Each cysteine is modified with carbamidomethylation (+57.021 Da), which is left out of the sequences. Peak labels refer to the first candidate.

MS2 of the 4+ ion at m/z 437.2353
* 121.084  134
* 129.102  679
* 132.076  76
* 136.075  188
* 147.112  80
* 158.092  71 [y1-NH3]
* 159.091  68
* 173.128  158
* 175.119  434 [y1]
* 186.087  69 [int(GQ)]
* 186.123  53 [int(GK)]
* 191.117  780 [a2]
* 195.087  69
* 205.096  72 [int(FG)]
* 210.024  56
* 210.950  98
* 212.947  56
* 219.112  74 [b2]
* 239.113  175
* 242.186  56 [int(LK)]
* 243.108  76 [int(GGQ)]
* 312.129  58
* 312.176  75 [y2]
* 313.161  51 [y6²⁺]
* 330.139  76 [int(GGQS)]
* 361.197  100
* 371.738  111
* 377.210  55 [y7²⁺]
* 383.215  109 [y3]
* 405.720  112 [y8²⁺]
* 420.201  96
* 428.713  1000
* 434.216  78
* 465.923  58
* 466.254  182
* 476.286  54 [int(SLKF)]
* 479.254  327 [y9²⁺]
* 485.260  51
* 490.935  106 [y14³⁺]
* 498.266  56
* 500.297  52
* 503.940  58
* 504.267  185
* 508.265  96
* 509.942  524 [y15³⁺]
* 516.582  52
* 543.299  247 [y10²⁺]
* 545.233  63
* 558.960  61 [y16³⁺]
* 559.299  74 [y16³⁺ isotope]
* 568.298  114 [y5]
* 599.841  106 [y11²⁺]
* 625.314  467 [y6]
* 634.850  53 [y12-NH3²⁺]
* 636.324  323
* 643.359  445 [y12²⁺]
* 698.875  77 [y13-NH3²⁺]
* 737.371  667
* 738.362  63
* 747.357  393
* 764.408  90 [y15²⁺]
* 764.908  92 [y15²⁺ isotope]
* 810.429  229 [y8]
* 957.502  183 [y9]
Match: AFGGQSLKFGKGGQAHR
Chance of being right: 0.99
Other contenders: n/a
Molecular formula: C77H120N26O21; Monoisotopic mass: 1744.9121 Da; Error: -0.0 ppm; Intensity explained: 49%; Bonds covered: 14 of 16; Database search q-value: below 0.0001

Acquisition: The study covers Homo sapiens and Mus musculus. The digest was prepared with trypsin. MS instrument: Q Exactive.